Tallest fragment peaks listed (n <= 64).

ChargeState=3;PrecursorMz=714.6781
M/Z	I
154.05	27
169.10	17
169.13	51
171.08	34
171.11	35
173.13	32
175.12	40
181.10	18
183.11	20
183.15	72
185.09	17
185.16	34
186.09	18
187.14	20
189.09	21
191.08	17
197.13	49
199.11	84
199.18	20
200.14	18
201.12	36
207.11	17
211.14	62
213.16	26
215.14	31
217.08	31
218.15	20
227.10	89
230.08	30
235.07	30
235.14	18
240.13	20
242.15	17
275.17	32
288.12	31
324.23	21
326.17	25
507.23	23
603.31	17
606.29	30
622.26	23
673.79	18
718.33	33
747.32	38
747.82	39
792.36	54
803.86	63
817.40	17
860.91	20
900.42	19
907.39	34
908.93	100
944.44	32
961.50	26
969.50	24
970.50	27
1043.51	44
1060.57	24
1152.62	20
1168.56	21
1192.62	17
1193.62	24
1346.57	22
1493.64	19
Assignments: 175.12 (y1), 507.23 (y4), 622.26 (y5), 792.36 (y7), 907.39 (y8), 1346.57 (y12), 673.79 (y12++), 1493.64 (y13), 747.32 (y13++), 803.86 (y14++), 908.93 (y16++), 606.29 (y16+++), 197.13 (b2), 326.17 (b3), 900.42 (y16-NH3++), 169.13 (a2), 324.23 (PIL internal), 747.82 (y13++ M+1)
ID: VPEPILFTNSHDGIDMNSR
Reliability: 99%
Mods: none
Elemental formula: C92H144N26O31S
Calculated monoisotopic mass: 2141.0212 Da
Precursor mass error: -4.0 ppm
Share of listed intensity explained: 33%
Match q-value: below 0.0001
Species: Sparus aurata

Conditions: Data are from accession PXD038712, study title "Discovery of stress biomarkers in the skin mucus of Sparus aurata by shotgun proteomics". The sample was sourced from Sparus aurata. Experimental condition: material: skin mucus; treatment: hypoxia. Peptides were generated by digestion with trypsin. The data come from Q Exactive.